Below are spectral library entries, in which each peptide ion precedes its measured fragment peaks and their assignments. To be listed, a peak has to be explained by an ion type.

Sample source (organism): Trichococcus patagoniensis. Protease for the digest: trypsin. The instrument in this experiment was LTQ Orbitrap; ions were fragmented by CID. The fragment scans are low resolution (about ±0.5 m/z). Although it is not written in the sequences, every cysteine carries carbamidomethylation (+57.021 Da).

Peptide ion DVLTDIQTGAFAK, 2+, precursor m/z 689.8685
[214.83,7%] [b2]  [218.11,5%] [y2]  [327.85,14%] [b3]  [365.16,26%] [y3]
[429.17,17%] [b4]  [436.12,9%] [y4]  [493.11,18%] [y5]  [544.15,7%] [b5]
[582.68,54%] [y11++]  [593.98,14%] [y6]  [657.09,48%] [b6]  [680.82,57%] [precursor-H2O++]
[722.16,41%] [y7]  [835.32,34%] [y8]  [836.16,6%] [y8 M+1]  [868.24,8%] [b8-H2O]
[886.28,11%] [b8]  [932.16,6%] [y9-H2O]  [943.27,6%] [b9]  [950.29,50%] [y9]
[996.30,14%] [b10-H2O]  [1014.30,40%] [b10]  [1033.26,11%] [y10-H2O]  [1051.19,100%] [y10]
[1143.50,4%] [b11-H2O]  [1164.40,13%] [y11]  [1214.49,6%] [b12-H2O]  [1232.30,15%] [b12]
Match confidence: very strong, 99%

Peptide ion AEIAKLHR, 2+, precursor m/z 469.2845
[172.89,8%] [a2]  [175.21,16%] [y1]  [200.98,19%] [b2]  [312.42,31%] [y5++ or y2]
[369.35,100%] [y6++]  [425.18,62%] [y3]  [426.34,8%] [y3 M+1]  [460.49,60%] [precursor-H2O++]
[553.47,36%] [y4]  [554.32,5%] [y4 M+1]  [608.23,6%] [b6-H2O]  [624.23,55%] [y5]
[625.40,13%] [y5 M+1]  [737.40,27%] [y6]  [763.28,31%] [b7]  [764.34,8%] [b7 M+1]
Match confidence: very strong, 99%

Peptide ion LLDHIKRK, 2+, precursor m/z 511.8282
[341.31,22%] [y5++]  [398.76,17%] [y6++]  [438.78,22%] [b7++]  [479.02,7%] [b4]
[502.78,100%] [precursor-H2O++]  [592.17,8%] [b5]  [681.38,11%] [y5]
Match confidence: very strong, 98%